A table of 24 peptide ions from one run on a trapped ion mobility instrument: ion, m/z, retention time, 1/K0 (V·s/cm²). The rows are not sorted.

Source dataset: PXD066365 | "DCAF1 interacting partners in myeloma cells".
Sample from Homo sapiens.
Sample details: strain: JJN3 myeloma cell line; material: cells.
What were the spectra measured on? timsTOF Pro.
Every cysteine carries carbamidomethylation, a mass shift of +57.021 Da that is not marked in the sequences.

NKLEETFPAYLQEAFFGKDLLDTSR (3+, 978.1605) RT 107.9 min; 1/K0 = 1.051
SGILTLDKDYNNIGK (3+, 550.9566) RT 70.4 min; 1/K0 = 0.796
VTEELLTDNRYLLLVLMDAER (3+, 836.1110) RT 110.7 min; 1/K0 = 1.069
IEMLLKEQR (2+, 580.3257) RT 48.9 min; 1/K0 = 0.888
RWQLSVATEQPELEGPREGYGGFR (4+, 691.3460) RT 82.9 min; 1/K0 = 0.914
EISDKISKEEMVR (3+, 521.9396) RT 44.6 min; 1/K0 = 0.810
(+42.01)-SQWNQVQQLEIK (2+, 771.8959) RT 90.2 min; 1/K0 = 1.036
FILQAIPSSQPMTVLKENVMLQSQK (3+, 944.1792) RT 100.6 min; 1/K0 = 1.062
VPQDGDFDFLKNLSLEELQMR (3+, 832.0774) RT 108.3 min; 1/K0 = 0.935
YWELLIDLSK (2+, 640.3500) RT 105.5 min; 1/K0 = 0.936
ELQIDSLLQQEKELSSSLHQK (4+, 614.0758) RT 93.9 min; 1/K0 = 0.888
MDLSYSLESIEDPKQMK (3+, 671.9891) RT 88.0 min; 1/K0 = 0.923
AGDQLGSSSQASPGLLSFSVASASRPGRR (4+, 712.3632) RT 75.4 min; 1/K0 = 0.945
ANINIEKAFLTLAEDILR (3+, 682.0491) RT 118.7 min; 1/K0 = 0.960
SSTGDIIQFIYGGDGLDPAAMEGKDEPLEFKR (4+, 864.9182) RT 104.9 min; 1/K0 = 1.026
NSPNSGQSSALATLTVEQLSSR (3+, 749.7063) RT 86.1 min; 1/K0 = 0.983
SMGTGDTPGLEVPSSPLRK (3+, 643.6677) RT 68.6 min; 1/K0 = 0.891
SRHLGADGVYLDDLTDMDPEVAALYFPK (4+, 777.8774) RT 106.6 min; 1/K0 = 0.959
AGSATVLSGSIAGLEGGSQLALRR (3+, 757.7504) RT 89.0 min; 1/K0 = 1.027
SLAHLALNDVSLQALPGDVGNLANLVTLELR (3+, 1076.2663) RT 116.8 min; 1/K0 = 1.132
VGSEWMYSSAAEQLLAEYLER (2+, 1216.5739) RT 113.8 min; 1/K0 = 1.292
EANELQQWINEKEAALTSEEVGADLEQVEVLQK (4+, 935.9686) RT 109.2 min; 1/K0 = 1.092
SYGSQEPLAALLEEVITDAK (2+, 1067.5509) RT 117.1 min; 1/K0 = 1.241
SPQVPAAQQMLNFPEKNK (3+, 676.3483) RT 72.6 min; 1/K0 = 0.914